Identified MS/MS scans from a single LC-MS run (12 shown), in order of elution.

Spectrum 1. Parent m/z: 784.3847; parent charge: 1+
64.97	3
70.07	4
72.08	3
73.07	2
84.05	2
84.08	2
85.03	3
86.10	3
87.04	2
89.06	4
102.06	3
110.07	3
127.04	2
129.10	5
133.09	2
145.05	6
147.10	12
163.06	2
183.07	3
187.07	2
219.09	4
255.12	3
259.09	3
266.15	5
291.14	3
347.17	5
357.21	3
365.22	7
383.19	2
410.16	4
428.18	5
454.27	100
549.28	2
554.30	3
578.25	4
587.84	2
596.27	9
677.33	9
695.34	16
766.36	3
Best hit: GEGSPPAVA
How sure: 0.99
PTMs: none
Formula: C33H53N9O13
Explained intensity: 68%
Bonds covered: 5 of 8
Taxon: Homo sapiens
Measured neutral mass: 783.377 Da
Stretches of unproven order: G1-E2, G3-S4, P6-A7
What each peak is:
  454.27 y5
  695.34 b8
  596.27 b7
  677.33 b8-H2O
  365.22 int PPAV
  266.15 int PPA
  428.18 b5
  578.25 b7-H2O
  410.16 b5-H2O
  70.07 imm. P
  72.08 imm. V
  357.21 y4
  102.06 imm. E
  84.05 imm. E-H2O
  187.07 b2

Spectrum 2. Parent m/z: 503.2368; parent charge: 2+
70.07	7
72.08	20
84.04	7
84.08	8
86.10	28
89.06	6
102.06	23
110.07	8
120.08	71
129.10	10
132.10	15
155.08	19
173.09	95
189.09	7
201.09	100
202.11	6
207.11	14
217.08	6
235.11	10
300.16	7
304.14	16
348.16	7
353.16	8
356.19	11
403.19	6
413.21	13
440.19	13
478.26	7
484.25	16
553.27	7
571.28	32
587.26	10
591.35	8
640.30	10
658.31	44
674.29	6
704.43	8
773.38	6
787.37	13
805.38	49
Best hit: AEFSSAGHSL
How sure: 0.99
PTMs: none
Formula: C43H64N12O16
Explained intensity: 78%
Bonds covered: 7 of 9
Taxon: Homo sapiens
Measured neutral mass: 1004.459 Da
Stretches of unproven order: A1-E2, H8-S9
What each peak is:
  201.09 b2
  173.09 a2
  120.08 imm. F
  805.38 y8
  658.31 y7
  571.28 y6
  86.10 imm. L/I
  102.06 imm. E
  484.25 y5
  132.10 y1
  207.11 int FS-CO
  787.37 y8-H2O
  413.21 y4
  356.19 y3
  235.11 int FS
  640.30 y7-H2O
  110.07 imm. H
  353.16 int SAGH
  84.04 imm. E-H2O
  348.16 b3
  553.27 y6-H2O
  403.19 y8^2

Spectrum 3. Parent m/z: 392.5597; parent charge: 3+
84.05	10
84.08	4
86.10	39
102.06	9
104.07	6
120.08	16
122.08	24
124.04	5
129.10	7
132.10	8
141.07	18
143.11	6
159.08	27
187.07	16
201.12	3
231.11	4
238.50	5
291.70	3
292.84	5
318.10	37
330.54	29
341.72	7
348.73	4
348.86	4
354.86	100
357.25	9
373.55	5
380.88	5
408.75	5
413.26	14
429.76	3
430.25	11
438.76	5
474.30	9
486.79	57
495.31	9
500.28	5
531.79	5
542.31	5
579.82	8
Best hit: GEFERLRRL
How sure: 0.90
PTMs: none
Formula: C51H86N18O14
Explained intensity: 46%
Bonds covered: 4 of 8
Taxon: Homo sapiens
Measured neutral mass: 1174.657 Da
Stretches of unproven order: F3-E4, R5-R8
What each peak is:
  486.79 y7-NH3^2
  86.10 imm. L/I
  330.54 y7^3
  159.08 a2
  120.08 imm. F
  187.07 b2
  413.26 y6-NH3^2
  84.05 imm. E-H2O
  357.25 y5^2
  495.31 y7^2
  102.06 imm. E
  132.10 y1
  373.55 y8^3
  348.73 y5-NH3^2

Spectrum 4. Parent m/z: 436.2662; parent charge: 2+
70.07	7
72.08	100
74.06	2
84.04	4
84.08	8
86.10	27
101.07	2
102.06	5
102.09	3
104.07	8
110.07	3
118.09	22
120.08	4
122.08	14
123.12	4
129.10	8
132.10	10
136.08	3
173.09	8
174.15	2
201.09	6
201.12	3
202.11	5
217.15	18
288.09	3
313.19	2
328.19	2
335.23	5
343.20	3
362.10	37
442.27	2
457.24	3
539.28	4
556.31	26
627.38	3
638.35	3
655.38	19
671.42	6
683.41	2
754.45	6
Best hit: KDVNVVVV
How sure: 0.98
PTMs: none
Formula: C39H70N10O12
Explained intensity: 54%
Bonds covered: 5 of 7
Taxon: Homo sapiens
Measured neutral mass: 870.518 Da
Stretches of unproven order: K1-V3
What each peak is:
  72.08 imm. V
  556.31 b5
  118.09 y1
  655.38 b6
  217.15 y2
  84.08 imm. K-NH3
  754.45 b7
  539.28 b5-NH3
  457.24 b4
  638.35 b6-NH3
  627.38 a6
  343.20 b3
  313.19 int VNV

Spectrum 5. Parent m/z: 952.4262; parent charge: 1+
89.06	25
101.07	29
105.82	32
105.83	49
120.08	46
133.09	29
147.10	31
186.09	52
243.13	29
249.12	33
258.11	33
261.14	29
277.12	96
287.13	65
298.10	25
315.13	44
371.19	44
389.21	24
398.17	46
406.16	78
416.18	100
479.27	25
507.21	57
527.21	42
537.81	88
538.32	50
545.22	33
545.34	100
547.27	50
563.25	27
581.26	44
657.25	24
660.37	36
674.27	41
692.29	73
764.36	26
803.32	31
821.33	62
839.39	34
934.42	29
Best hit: FEETGQEL
How sure: 0.99
PTMs: none
Formula: C41H61N9O17
Explained intensity: 53%
Bonds covered: 6 of 7
Taxon: Homo sapiens
Measured neutral mass: 951.419 Da
Stretches of unproven order: F1-E2
What each peak is:
  416.18 int ETGQ
  277.12 b2
  406.16 b3
  692.29 b6
  287.13 int TGQ
  821.33 b7
  507.21 b4
  547.27 y5
  120.08 imm. F
  371.19 y3-H2O
  315.13 int GQE
  674.27 b6-H2O
  249.12 a2
  803.32 b7-H2O
  243.13 y2-H2O
  101.07 imm. Q
  261.14 y2
  934.42 parent-H2O
  389.21 y3

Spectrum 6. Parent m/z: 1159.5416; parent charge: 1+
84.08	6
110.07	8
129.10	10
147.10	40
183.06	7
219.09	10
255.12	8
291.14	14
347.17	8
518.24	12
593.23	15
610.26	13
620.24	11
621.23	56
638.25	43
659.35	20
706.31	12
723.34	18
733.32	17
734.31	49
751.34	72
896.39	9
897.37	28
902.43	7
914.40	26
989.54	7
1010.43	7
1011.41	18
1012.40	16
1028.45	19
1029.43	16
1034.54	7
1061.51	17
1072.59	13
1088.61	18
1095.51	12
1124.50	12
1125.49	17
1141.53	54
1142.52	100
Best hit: QENEHIYNL
How sure: 0.99
PTMs: none
Formula: C50H74N14O18
Explained intensity: 67%
Bonds covered: 6 of 8
Taxon: Homo sapiens
Measured neutral mass: 1158.534 Da
Stretches of unproven order: Q1-E2, N3-E4
What each peak is:
  1142.52 parent-NH3
  751.34 b6
  621.23 b5-NH3
  1141.53 parent-H2O
  734.31 b6-NH3
  638.25 b5
  897.37 b7-NH3
  914.40 b7
  659.35 y5
  1028.45 b8
  723.34 a6
  1011.41 b8-NH3
  733.32 b6-H2O
  610.26 a5
  620.24 b5-H2O
  896.39 b7-H2O
  110.07 imm. H
  902.43 y7
  1010.43 b8-H2O

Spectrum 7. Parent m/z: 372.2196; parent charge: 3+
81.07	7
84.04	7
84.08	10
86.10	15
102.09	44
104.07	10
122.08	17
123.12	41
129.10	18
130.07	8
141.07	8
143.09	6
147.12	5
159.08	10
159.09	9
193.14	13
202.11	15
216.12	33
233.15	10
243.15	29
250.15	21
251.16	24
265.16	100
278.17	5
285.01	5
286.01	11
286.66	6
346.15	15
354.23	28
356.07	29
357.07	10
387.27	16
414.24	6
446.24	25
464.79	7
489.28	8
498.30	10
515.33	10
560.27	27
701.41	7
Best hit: GEKVWQIRV
How sure: 0.90
PTMs: none
Formula: C51H83N15O13
Explained intensity: 16%
Bonds covered: 4 of 8
Taxon: Homo sapiens
Measured neutral mass: 1113.637 Da
Stretches of unproven order: G1-E2, K3-V4, I7-V9
What each peak is:
  387.27 y3
  86.10 imm. L/I
  159.08 a2
  84.08 imm. K-NH3
  515.33 y4
  498.30 y4-NH3
  159.09 imm. W
  701.41 y5
  84.04 imm. E-H2O
  464.79 y7^2
  414.24 b4

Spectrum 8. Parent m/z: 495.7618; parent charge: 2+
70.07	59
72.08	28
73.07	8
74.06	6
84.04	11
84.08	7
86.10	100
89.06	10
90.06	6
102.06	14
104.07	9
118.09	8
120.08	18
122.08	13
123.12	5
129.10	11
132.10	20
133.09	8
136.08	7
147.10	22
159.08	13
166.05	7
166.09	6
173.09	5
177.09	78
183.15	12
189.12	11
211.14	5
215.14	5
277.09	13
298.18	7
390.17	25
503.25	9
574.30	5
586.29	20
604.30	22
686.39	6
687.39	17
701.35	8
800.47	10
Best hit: M[Oxidation]ELITPISA
How sure: 0.99
PTMs: oxidation on M1
Formula: C43H75N9O15S
Explained intensity: 63%
Bonds covered: 7 of 8
Taxon: Homo sapiens
Measured neutral mass: 989.509 Da
Stretches of unproven order: M1-E2
What each peak is:
  86.10 imm. L/I
  177.09 y2
  70.07 imm. P
  390.17 b3
  604.30 b5
  586.29 b5-H2O
  102.06 imm. E
  277.09 b2
  159.08 y2-H2O
  183.15 int PI-CO
  84.04 imm. E-H2O
  503.25 b4
  701.35 b6
  298.18 int PIS
  90.06 y1
  74.06 imm. T
  215.14 int IT
  211.14 int PI

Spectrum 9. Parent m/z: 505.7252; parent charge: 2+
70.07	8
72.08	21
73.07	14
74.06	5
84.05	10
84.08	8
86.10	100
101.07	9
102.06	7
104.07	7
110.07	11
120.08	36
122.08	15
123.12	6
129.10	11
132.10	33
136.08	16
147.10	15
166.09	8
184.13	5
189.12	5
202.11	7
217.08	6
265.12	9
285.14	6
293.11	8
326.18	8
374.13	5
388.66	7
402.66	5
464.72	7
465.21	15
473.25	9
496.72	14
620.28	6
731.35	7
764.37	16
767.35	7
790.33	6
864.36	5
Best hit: QDFM[Oxidation]FHGI
How sure: 0.99
PTMs: oxidation on M4
Formula: C46H63N11O13S
Explained intensity: 53%
Bonds covered: 6 of 7
Taxon: Homo sapiens
Measured neutral mass: 1009.436 Da
Stretches of unproven order: Q1-D2
What each peak is:
  86.10 imm. L/I
  120.08 imm. F
  132.10 y1
  496.72 parent-H2O^2
  110.07 imm. H
  84.05 imm. Q-NH3
  101.07 a1
  473.25 y4
  326.18 y3
  767.35 y6
  620.28 y5
  285.14 int FH
  402.66 b6-H2O^2
  189.12 y2
  864.36 y7-H2O
  374.13 b3-NH3

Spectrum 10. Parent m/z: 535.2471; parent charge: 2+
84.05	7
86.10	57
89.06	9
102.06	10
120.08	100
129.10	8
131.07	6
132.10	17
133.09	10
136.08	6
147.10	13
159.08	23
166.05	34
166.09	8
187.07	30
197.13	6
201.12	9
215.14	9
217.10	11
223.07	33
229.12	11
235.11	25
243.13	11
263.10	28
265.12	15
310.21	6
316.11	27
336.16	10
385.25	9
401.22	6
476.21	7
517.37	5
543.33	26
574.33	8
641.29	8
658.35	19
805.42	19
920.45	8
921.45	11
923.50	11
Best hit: GEEIFGTIGM[Oxidation]
How sure: 0.99
PTMs: oxidation on M10
Formula: C46H72N10O17S
Explained intensity: 55%
Bonds covered: 6 of 9
Taxon: Homo sapiens
Measured neutral mass: 1068.480 Da
Stretches of unproven order: G1-E2, F5-T7
What each peak is:
  120.08 imm. F
  86.10 imm. L/I
  166.05 y1
  223.07 y2
  187.07 b2
  316.11 b3
  159.08 a2
  243.13 int EI
  336.16 y3
  102.06 imm. E
  215.14 int TI
  641.29 y6
  476.21 y5-H2O
  84.05 imm. E-H2O
  197.13 int TI-H2O
Likely interfering peptide: FDFDGTPRL, charge 2, m/z 534.26; its peaks: y1 132.10, b2 263.10, y3 385.25, y5 543.33, y6 658.35, y7 805.42, y8 920.45

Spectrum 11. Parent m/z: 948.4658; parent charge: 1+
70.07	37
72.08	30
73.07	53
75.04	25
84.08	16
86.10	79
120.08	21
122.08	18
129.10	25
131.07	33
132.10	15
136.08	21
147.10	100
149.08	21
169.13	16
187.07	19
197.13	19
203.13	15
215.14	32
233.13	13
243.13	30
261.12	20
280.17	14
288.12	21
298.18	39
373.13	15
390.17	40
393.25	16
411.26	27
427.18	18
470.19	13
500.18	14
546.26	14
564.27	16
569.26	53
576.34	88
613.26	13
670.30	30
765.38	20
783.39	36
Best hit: GEGEPVTLF
How sure: 0.99
PTMs: none
Formula: C43H65N9O15
Explained intensity: 46%
Bonds covered: 6 of 8
Taxon: Homo sapiens
Measured neutral mass: 947.459 Da
Stretches of unproven order: G1-E2, G3-E4
What each peak is:
  576.34 y5
  86.10 imm. L/I
  569.26 b6
  298.18 int PVT
  70.07 imm. P
  783.39 b8
  670.30 b7
  72.08 imm. V
  411.26 int PVTL
  120.08 imm. F
  765.38 b8-H2O
  187.07 b2
  373.13 b4
  280.17 int PVT-H2O
  470.19 b5

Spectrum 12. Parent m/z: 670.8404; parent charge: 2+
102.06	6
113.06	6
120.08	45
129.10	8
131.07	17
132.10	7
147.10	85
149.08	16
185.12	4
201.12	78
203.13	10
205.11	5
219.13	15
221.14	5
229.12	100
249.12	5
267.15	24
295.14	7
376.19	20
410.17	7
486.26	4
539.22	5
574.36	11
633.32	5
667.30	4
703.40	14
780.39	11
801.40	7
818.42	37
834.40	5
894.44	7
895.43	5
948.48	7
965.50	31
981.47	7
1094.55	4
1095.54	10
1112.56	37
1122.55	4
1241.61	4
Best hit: VEFFDEKLNSL
How sure: 0.99
PTMs: none
Formula: C62H93N13O20
Explained intensity: 70%
Bonds covered: 9 of 10
Measured neutral mass: 1339.666 Da
Stretches of unproven order: L8-N9
What each peak is:
  229.12 b2
  201.12 a2
  120.08 imm. F
  1112.56 y9
  818.42 y7
  965.50 y8
  267.15 int FF-CO
  376.19 b3
  219.13 y2
  703.40 y6
  574.36 y5
  1095.54 y9-NH3
  295.14 int FF
  132.10 y1
  801.40 y7-NH3
  410.17 int FFD
  102.06 imm. E
  539.22 int EFFD
  895.43 b7
  1241.61 y10
  486.26 int DEKL
  1094.55 y9-H2O
  1122.55 b9

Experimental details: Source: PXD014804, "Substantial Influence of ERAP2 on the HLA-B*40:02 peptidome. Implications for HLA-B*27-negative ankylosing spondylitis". Source organism: Homo sapiens. Sample details: strain: HMy2.C1R transfected with HLA-B*40:02; material: B lymphoblastoid cells; extract: HLA class I-bound peptides (W6/32 immunoaffinity, acid elution). No protease step here; the peptides were measured undigested. Precursors were fragmented using HCD; instrument: Q Exactive.